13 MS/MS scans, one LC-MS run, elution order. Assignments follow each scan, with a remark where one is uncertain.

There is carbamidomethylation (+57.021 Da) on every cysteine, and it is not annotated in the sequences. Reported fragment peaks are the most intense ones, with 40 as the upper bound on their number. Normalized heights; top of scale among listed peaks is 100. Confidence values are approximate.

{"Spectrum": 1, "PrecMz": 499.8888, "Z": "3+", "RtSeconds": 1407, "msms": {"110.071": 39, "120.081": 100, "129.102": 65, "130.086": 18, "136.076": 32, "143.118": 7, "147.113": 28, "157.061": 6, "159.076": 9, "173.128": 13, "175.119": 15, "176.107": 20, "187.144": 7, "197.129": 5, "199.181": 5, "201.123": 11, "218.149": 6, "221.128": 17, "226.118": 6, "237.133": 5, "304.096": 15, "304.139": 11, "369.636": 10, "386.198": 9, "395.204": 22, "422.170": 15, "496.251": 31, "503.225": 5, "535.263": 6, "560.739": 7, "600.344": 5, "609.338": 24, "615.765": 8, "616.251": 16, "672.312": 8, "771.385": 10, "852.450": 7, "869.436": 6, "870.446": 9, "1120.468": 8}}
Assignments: 147.113: y1 +K, 422.170: y3 +CD, 672.312: y5 +HI, 503.225: y8++ +GFE, 1120.468: y9 +D, 560.739: y9++, 129.102: y1-H2O, 130.086: y1-NH3, 615.765: y10-H2O++, 616.251: y10-NH3++, 221.128: a2, 110.071: H immonium, 120.081: F immonium
Sequence: FTQDGFEHICDK via the M+1 peak (confidence 0.99)
Calculated mass: 1495.6402 Da; Explained intensity: 52%; From protein: Peroxidase (PMEA_00003783, A0AAU9WDK4); Neutral mass: 1496.645 Da (M+1 peak); Order not fixed by the main ion series: F1-Q3, G5-E7, H8-I9, C10-D11

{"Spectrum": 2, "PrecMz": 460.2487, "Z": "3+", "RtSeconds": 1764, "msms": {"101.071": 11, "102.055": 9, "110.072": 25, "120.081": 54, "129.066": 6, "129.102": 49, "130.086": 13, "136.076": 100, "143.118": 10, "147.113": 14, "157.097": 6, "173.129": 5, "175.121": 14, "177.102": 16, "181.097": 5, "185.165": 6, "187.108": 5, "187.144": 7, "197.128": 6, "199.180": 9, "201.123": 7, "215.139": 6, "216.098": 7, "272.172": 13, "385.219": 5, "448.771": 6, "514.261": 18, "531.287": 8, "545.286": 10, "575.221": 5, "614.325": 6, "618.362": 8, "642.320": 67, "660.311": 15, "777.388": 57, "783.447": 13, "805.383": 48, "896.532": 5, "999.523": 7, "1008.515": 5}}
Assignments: 175.121: y1 +R, 272.172: y2 +P, 545.286: y4 +CI, 660.311: y5 +D, 618.362: b6, 120.081: F immonium
Sequence: KITAFGVDCIPR via the M+2 peak (confidence 0.85); or something unlisted (confidence 0.15)
Calculated mass: 1375.7282 Da; Explained intensity: 17%; Neutral mass: 1377.724 Da (M+2 peak); Order not fixed by the main ion series: K1-G6, C9-I10

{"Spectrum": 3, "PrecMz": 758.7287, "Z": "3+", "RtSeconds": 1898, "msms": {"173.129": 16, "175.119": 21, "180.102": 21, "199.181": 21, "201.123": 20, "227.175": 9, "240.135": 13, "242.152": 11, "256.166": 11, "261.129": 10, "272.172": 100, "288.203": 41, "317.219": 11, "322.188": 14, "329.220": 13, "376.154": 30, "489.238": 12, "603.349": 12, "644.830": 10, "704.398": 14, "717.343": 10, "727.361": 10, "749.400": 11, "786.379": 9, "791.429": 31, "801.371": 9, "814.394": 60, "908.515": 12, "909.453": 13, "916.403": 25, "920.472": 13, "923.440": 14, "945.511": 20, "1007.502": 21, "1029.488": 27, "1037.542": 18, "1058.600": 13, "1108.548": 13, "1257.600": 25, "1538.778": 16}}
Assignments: 175.119: y1 +R, 288.203: y2 +I, 603.349: y5 +SID, 704.398: y6 +T, 791.429: y7 +S, 920.472: y8 +E, 1007.502: y9 +S, 1108.548: y10 +T, 1538.778: y14, 201.123: b2 +LS, 240.135: b3-H2O, 173.129: a2
Sequence: LSGVYSKPVSFTSESTSIDIR via the M+1 peak (confidence 0.99)
Calculated mass: 2272.1587 Da; Explained intensity: 30%; Neutral mass: 2273.164 Da (M+1 peak); Order not fixed by the main ion series: L1-S2, G3-K7, P8-F11, S17-D19

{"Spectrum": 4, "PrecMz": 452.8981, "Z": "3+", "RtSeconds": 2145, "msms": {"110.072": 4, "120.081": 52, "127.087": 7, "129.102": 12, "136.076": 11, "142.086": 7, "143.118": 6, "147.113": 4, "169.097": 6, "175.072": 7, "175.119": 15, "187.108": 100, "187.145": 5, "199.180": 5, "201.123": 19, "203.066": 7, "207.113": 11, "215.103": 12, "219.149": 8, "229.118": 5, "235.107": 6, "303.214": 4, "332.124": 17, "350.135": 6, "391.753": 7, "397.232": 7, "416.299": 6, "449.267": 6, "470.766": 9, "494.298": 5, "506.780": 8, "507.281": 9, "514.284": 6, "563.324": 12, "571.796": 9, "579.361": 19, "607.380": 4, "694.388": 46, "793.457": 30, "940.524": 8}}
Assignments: 175.119: y1 +R, 303.214: y2 +K, 416.299: y3 +L, 579.361: y4 +Y, 694.388: y5 +D, 793.457: y6 +V, 397.232: y6++, 940.524: y7 +F, 470.766: y7++, 514.284: y8++ +S, 571.796: y9++ +D, 215.103: b2 +DV, 187.108: a2, 175.072: int DS-CO, 203.066: int DS, 207.113: int SF-CO, 235.107: int SF, 332.124: int DSF-H2O, 350.135: int DSF, 120.081: F immonium, 136.076: Y immonium
Sequence: DVDSFVDYLKR (confidence 0.75); or something unlisted (confidence 0.25)
Neutral mass: 1355.672 Da

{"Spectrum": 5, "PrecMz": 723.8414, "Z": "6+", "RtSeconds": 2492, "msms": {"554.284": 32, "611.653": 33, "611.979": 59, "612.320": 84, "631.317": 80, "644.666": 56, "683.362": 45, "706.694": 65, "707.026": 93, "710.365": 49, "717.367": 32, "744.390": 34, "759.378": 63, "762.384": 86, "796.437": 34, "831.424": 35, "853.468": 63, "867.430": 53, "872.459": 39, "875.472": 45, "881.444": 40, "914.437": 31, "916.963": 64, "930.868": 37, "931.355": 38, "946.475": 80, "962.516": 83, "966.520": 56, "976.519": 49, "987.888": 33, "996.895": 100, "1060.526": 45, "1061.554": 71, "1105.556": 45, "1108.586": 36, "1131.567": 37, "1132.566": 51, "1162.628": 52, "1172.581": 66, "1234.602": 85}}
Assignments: 612.320: y5, 683.362: y6 +A, 796.437: y7 +L, 853.468: y8 +G, 762.384: y14++, 554.284: y15+++ +H, 881.444: y16++ +T, 916.963: y17++ +A, 611.653: y17+++, 644.666: y18+++ +V, 706.694: y19+++ +W, 744.390: y20+++ +L, 996.895: b18++, 930.868: b17-H2O++, 987.888: b18-H2O++, 707.026: y19+++ iso1
Sequence: AHFDEDETFTHDTSSGTNLLWVATHEFGHSLGLAHSNVR via the M+2 peak (confidence 0.85); or something unlisted (confidence 0.15)
Calculated mass: 4335.0006 Da; Explained intensity: 41%; Neutral mass: 4337.005 Da (M+2 peak); Order not fixed by the main ion series: A1-N18, E26-L31, H35-R39

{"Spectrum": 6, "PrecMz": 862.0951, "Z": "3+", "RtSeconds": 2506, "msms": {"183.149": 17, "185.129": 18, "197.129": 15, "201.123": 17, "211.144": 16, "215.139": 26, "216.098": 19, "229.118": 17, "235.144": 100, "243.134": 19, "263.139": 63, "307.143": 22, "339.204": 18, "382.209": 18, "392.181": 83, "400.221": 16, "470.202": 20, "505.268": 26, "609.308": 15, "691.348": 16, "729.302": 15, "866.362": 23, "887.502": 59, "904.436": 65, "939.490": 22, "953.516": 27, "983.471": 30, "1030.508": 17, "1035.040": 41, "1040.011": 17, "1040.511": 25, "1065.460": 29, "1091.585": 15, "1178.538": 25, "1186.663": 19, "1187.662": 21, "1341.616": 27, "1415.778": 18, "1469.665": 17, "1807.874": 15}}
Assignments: 307.143: y2 +CK, 470.202: y3 +Y, 729.302: y5 +CV, 866.362: y6 +H, 1065.460: y8 +AQ, 1178.538: y9 +L, 1341.616: y10 +Y, 1469.665: y11 +Q, 1807.874: y14 +PLQ, 904.436: y14++, 983.471: y16++ +GT, 1040.011: y17++ +I, 263.139: b2 +YV, 392.181: b3 +E, 505.268: b4 +I, 235.144: a2, 183.149: int PL-CO, 185.129: int LA, 201.123: int VE-CO, 211.144: int PL, 215.139: int EI-CO, 229.118: int VE, 243.134: int EI, 339.204: int PLQ, 1040.511: y17++ iso1
Sequence: YVEIIGTPLQQYLAQHCVYCK via the M+1 peak (confidence 0.99)
Calculated mass: 2582.2662 Da; Explained intensity: 69%; Neutral mass: 2583.263 Da (M+1 peak); Order not fixed by the main ion series: Y1-V2, G6-T7, P8-Q10, A14-Q15, C17-V18, C20-K21

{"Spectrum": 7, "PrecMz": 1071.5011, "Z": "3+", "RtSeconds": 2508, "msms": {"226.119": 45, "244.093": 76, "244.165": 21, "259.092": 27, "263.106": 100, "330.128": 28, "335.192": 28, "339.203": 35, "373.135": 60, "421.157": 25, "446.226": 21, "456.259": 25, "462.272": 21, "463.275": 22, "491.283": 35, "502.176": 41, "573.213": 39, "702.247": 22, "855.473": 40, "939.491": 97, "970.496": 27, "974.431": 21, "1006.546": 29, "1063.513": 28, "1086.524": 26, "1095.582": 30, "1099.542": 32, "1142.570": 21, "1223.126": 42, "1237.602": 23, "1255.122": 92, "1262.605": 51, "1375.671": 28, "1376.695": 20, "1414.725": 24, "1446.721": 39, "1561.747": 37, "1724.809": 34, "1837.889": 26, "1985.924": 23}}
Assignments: 335.192: y3 +STK, 491.283: y5 +GV, 855.473: y8 +HNI, 970.496: y9 +D, 1099.542: y10 +E, 1262.605: y11 +Y, 1375.671: y12 +L, 1446.721: y13 +A, 1561.747: y14 +D, 1724.809: y15 +Y, 1837.889: y16 +L, 1142.570: y20++, 1255.122: y22++ +PQ, 244.093: b2 +NE, 373.135: b3 +E, 502.176: b4 +E, 573.213: b5 +A, 702.247: b6 +E, 1223.126: y22-CH4SO++, 226.119: int PQ, 259.092: int EE, 330.128: int EEA, 339.203: int PQL
Sequence: NEEEAEPQLSVM(ox)LYDALYEDHNIGVSTK via the M+2 peak (confidence 0.98)
Calculated mass: 3209.4711 Da; Explained intensity: 62%; From protein: Aminotransferase class V domain-containing protein (pdam_00012627, A0A3M6UCN8); Neutral mass: 3211.481 Da (M+2 peak); Order not fixed by the main ion series: N1-E2, P7-Q8, L9-M12, H21-I23, G24-V25, S26-K28

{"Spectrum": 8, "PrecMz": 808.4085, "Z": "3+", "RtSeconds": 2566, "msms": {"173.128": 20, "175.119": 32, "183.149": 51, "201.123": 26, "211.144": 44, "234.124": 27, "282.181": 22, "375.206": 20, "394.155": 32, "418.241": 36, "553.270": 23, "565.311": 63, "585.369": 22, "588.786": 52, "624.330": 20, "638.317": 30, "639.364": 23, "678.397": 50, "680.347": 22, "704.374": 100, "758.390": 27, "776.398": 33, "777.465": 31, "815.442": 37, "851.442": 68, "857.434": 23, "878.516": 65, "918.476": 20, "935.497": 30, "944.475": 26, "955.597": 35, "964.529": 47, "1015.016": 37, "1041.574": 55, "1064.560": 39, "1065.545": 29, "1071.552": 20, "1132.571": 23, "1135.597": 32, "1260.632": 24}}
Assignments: 918.476: y8, 1132.571: y10 +DV, 1260.632: y11 +Q
Sequence: KM(ox)EAEISDLKQDVEDLETALK via the M+2 peak (confidence 0.60); or something unlisted (confidence 0.40)
Neutral mass: 2422.204 Da (M+2 peak)

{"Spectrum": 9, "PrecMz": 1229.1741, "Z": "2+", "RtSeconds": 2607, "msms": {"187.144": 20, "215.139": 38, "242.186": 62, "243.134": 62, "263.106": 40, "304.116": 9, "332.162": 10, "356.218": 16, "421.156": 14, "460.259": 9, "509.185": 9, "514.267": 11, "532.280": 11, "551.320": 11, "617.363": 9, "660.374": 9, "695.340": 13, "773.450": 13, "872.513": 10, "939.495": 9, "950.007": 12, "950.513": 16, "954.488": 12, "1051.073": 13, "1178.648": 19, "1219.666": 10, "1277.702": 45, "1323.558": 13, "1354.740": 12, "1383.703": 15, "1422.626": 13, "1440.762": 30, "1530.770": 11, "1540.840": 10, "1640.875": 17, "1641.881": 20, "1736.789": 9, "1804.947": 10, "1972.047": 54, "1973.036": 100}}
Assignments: 1277.702: y11, 1440.762: y12 +Y, 1640.875: y14 +TV, 1972.047: y17 +PAY, 243.134: b2 +EI, 356.218: b3 +L, 1178.648: b10, 215.139: a2, 1219.666: precursor-NH3++, 332.162: int PAY, 460.259: int KPAY, 532.280: int PAYTV, 695.340: int PAYTVY, 1641.881: y14 iso1, 1973.036: y17 iso1
Sequence: EILKPAYTVYPYSLTVEEIVK via the M+2 peak (confidence 0.90)
Calculated mass: 2454.3298 Da; Explained intensity: 55%; Neutral mass: 2456.334 Da (M+2 peak); Order not fixed by the main ion series: E1-I2, P5-Y7, T8-V9, P11-K21

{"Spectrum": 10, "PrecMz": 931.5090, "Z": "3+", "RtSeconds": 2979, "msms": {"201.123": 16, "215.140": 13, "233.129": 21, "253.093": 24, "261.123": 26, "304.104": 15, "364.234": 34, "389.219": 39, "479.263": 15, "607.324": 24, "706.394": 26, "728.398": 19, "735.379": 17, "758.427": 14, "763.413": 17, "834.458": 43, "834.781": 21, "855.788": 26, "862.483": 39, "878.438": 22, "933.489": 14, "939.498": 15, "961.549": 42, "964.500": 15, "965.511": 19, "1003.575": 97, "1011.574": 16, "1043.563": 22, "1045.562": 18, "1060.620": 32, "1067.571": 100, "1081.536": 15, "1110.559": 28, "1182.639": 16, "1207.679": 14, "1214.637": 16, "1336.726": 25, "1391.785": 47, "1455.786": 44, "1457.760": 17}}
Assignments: 1067.571: y9, 1455.786: y12 +PYK, 728.398: y12++, 965.511: y16++, 1043.563: y18++ +GV, 1214.637: y21++ +DQV, 855.788: y22+++ +H, 364.234: b3 +LLH, 479.263: b4 +D, 607.324: b5 +Q, 706.394: b6 +V, 763.413: b7 +G, 862.483: b8 +V, 961.549: b9 +V, 1060.620: b10 +V, 1207.679: b11 +F, 1336.726: b12 +E, 1003.575: y9-CH4SO, 1391.785: y12-CH4SO, 1011.574: y18-CH4SO++, 1182.639: y21-CH4SO++, 233.129: int PY-CO, 253.093: int HD, 261.123: int PY, 389.219: int PYK
Sequence: LLHDQVGVVVFEPYKPLFM(ox)LAFGR via the M+1 peak (confidence 0.90)
Calculated mass: 2790.4931 Da; Explained intensity: 74%; Neutral mass: 2791.505 Da (M+1 peak); Order not fixed by the main ion series: P13-K15, P16-R24

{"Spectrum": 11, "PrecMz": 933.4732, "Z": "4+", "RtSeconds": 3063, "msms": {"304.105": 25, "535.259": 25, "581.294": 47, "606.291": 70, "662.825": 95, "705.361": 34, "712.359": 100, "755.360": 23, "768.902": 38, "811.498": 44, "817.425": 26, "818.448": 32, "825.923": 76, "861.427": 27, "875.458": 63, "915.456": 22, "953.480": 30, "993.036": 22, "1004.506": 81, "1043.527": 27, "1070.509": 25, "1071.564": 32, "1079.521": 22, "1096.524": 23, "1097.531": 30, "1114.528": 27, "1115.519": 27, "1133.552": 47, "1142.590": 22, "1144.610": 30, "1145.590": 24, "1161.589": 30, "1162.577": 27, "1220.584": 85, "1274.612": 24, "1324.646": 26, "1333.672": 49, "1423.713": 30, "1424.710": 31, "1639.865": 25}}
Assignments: 535.259: y4, 606.291: y5 +A, 705.361: y6 +V, 818.448: y7 +L, 1004.506: y9 +GE, 1133.552: y10 +E, 1220.584: y11 +S, 1333.672: y12 +L, 1097.531: y20++, 1161.589: b10, 581.294: b10++, 1324.646: b11 +Y, 662.825: b11++, 1423.713: b12 +V, 712.359: b12++, 768.902: b13++ +L, 825.923: b14++ +N, 875.458: b15++ +V, 1424.710: b12 iso1
Sequence: HVLVAHNNEFYVLNVFDGSQLLSEGELVAQMEK via the M+1 peak (confidence 0.90)
Calculated mass: 3728.8508 Da; Explained intensity: 64%; From protein: Choline/carnitine acyltransferase domain-containing protein (pdam_00019955, A0A3M6V3I9); Neutral mass: 3729.864 Da (M+1 peak); Order not fixed by the main ion series: H1-F10, F16-L21, G25-E26, Q30-K33

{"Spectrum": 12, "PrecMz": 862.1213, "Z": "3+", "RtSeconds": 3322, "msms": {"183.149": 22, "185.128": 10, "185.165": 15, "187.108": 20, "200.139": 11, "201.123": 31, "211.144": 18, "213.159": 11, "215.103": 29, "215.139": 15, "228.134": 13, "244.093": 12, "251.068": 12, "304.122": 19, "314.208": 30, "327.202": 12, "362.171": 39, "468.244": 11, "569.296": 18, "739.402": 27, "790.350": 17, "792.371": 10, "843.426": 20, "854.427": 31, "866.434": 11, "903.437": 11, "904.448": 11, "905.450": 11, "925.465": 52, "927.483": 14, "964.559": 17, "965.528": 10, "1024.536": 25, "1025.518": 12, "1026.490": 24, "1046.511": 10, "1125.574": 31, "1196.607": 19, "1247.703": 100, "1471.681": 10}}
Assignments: 468.244: y4, 569.296: y5 +T, 739.402: y7 +GI, 854.427: y8 +D, 925.465: y9 +A, 1024.536: y10 +V, 1125.574: y11 +T, 1196.607: y12 +A, 201.123: b2 +SI, 314.208: b3 +L, 228.134: int GGI, 244.093: int ADG, 327.202: int LVN
Sequence: SILVNIFGGIVNCATVADGITSAYK via the M+1 peak (confidence 0.60); or SILVNIFGGIVN(deam)CATVADGITSAYK (confidence 0.25); or something unlisted (confidence 0.15)
The 1 Da shift has two readings: isotope or deamidation.
Neutral mass: 2583.342 Da (M+1 peak)

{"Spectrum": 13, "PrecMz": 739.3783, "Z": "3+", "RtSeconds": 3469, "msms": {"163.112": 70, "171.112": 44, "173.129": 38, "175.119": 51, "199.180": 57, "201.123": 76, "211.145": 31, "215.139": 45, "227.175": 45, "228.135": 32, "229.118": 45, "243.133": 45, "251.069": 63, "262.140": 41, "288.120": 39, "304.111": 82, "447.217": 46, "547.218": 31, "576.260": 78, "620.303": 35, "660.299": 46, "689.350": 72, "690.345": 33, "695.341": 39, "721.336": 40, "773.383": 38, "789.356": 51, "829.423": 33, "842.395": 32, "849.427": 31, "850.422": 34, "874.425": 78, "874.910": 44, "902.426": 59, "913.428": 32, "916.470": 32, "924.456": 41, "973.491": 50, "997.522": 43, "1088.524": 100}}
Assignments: 262.140: y2 +KD, 447.217: y4 +NA, 576.260: y5 +E, 689.350: y6 +I, 916.470: y8 +NL, 973.491: y9 +G, 1088.524: y10 +D, 171.112: b2 +GI, 547.218: b5 +CSE, 660.299: b6 +I, 773.383: b7 +L, 902.426: b8 +E, 874.425: a8
Sequence: GICSEILELLDGNLIENAKD (confidence 0.99)
Calculated mass: 2215.1042 Da; Explained intensity: 37%; Neutral mass: 2215.113 Da; Order not fixed by the main ion series: G1-I2, C3-E5, N13-L14, N17-A18, K19-D20

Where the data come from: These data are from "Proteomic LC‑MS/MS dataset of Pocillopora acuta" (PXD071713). Sampled organism(s): Pocillopora acuta. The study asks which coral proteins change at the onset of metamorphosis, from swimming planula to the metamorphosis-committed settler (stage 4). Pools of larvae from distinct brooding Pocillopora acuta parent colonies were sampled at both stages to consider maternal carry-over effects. The peptides come from proteins digested with trypsin. Mass spectrometer Q Exactive HF, fragmentation HCD.